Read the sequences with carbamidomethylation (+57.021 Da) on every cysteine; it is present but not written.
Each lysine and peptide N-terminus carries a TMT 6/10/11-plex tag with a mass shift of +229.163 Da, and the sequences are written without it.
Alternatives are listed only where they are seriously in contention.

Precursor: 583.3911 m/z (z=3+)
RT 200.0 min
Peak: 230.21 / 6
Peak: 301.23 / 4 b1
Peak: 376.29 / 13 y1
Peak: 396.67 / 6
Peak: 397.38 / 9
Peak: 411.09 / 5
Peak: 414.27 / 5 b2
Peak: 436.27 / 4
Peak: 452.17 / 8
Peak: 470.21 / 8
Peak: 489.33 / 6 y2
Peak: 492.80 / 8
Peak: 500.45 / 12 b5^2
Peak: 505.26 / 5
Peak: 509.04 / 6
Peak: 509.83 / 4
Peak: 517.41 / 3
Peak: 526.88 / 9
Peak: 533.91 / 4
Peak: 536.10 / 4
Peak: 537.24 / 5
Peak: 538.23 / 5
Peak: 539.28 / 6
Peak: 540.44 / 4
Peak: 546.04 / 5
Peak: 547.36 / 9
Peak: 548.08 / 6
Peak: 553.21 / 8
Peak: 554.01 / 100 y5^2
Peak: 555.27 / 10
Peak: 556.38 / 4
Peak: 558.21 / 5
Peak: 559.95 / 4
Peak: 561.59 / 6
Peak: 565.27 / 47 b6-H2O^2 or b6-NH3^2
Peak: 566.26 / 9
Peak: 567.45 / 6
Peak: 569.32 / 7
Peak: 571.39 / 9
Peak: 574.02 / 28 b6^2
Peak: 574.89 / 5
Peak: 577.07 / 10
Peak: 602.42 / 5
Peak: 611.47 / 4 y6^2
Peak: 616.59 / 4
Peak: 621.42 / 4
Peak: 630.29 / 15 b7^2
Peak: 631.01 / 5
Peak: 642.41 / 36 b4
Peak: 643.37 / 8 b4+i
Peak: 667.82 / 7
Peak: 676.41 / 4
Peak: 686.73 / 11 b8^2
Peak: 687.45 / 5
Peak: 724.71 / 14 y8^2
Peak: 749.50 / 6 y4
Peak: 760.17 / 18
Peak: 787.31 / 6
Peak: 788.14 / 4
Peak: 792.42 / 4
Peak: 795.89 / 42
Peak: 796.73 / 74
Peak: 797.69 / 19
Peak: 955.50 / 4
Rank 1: ALLDKFLIK
Match probability: 0.99
Modified residues: only the fixed ones
Mass error: -3.7 ppm
Intensity explained: 43%
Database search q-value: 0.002
Source protein: 14-3-3 protein eta (Ywhah, P68511)
Precursor neutral mass: 1747.151 Da
Termini: one end was not made by the enzyme
Residues the ladder does not order: none

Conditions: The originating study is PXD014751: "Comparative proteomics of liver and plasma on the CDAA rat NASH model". Source species: Rattus norvegicus. The sample: strain: Han Wistar (RjHan:WI); time: 12 weeks on diet; diet: CDAA and CSAA animals mixed in one TMT plex. The digest was prepared with trypsin. Fragmentation: CID; instrument: Orbitrap Fusion Lumos. Low-resolution MS/MS; allow 0.5 m/z on fragment masses.